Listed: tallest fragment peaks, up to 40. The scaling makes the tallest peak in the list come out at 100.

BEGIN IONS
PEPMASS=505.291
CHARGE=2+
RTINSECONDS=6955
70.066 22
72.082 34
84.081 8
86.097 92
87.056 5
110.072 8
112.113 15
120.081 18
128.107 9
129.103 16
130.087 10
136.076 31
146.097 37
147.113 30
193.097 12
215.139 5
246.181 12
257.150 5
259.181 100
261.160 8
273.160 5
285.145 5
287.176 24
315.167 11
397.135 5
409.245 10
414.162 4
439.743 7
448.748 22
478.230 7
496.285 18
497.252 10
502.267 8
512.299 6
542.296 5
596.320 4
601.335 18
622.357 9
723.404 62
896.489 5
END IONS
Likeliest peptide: unknown
Neutral mass: 1008.567 Da

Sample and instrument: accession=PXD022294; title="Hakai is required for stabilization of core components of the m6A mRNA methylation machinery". The biological material was derived from Drosophila melanogaster. Recorded for this sample: strain: S2R+; material: cells; silac mix: Hakai knockdown (heavy) vs lacZ control knockdown (light), forward. Digestion of the proteins employed trypsin. Note that the data were acquired on Q Exactive Plus with HCD fragmentation.